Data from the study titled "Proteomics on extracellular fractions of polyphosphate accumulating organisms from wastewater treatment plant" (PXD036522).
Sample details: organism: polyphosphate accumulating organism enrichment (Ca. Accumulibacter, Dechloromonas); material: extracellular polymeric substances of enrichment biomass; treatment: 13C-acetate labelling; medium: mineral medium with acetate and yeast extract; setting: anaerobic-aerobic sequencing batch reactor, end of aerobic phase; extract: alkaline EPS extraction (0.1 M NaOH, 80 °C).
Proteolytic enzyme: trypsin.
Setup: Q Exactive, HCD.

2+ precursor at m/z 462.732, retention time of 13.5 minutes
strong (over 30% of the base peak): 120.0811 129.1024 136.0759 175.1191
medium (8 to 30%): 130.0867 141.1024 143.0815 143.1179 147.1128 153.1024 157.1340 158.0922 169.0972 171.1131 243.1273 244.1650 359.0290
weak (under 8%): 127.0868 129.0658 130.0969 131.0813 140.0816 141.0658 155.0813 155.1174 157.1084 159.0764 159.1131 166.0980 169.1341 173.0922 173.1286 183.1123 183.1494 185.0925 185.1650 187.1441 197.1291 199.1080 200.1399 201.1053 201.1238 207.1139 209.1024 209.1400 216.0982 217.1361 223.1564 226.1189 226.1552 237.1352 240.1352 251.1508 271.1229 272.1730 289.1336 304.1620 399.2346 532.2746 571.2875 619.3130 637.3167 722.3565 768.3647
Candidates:
#1 RMLMSMR - 0.98
Mods: none
Theoretical neutral mass: 923.4503 Da
Intensity explained: 19%
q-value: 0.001
Order taken from the database: L3-M4
Identified fragments: 175.12 y1 | 158.09 y1-NH3 | 637.32 y5 | 157.11 y1-H2O | 619.31 b5 | 768.36 y6 | 532.27 b4 | 271.12 b2-NH3 | 289.13 y2-NH3